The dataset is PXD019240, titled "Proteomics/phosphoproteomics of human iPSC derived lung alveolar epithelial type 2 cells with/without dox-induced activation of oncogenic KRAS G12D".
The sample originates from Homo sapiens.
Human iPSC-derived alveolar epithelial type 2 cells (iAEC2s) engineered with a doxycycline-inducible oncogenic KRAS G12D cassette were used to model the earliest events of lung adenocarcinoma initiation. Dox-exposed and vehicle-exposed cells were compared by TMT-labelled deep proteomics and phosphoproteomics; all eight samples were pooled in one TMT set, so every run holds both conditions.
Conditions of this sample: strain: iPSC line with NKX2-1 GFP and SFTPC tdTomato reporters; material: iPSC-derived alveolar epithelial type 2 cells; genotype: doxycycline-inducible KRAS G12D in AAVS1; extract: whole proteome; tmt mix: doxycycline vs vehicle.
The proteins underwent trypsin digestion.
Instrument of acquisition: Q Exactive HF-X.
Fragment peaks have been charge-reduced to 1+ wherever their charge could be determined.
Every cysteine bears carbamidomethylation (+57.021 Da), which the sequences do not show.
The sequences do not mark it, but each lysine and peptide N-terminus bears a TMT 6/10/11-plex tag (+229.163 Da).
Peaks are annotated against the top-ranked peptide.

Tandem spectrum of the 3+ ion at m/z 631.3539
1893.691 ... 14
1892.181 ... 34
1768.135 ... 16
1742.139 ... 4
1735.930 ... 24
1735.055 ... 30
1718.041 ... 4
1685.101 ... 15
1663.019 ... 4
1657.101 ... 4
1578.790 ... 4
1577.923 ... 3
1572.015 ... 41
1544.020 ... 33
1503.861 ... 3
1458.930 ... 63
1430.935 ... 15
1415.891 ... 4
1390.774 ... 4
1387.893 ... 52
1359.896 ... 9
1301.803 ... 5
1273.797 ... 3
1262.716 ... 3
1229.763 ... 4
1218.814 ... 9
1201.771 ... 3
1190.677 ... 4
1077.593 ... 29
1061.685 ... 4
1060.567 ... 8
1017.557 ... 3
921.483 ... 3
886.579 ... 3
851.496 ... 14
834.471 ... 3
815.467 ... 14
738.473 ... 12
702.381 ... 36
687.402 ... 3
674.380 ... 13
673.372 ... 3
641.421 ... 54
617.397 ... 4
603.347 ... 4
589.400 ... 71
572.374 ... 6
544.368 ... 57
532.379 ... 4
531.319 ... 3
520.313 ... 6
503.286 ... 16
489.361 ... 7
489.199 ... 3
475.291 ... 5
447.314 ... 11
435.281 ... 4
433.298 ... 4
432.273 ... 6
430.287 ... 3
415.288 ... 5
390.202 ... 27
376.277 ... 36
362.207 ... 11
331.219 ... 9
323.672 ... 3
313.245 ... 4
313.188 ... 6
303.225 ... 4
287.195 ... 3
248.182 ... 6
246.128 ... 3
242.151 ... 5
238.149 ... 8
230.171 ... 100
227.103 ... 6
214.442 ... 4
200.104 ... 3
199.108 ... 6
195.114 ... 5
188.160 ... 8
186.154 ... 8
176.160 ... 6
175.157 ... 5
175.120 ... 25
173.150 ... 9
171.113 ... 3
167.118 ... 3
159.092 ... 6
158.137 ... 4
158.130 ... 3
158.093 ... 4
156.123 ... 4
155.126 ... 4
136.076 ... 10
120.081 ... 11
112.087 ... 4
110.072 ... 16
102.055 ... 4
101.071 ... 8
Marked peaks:
101.071  Imm-Q
102.055  Imm-E
112.087  Imm-R-NH3
120.081  Imm-F
158.093  y1-NH3
175.120  y1
230.171  intact tag
313.188  internal-IQA
362.207  a1
390.202  b1
475.291  a2
489.199  internal-PEFD
503.286  b2
532.379  y2
572.374  y3-NH3
589.400  y3
603.347  a3
687.402  y4-NH3
702.381  b4
815.467  b5
834.471  y5-NH3
851.496  y5
1060.567  y7-NH3
1077.593  y7
1190.677  y8
Sequences that fit:
- CIQALPEFDGKR [99%]
Formula: C78[13C]8H140N20[15N]2O23S
Intensity explained: 34%
Cleavages seen: 8 of 11
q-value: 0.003
Neutral mass: 1891.040 Da
Termini: one end was not made by the enzyme
Stretches of unproven order: Q3-A4, P6-E7, F8-D9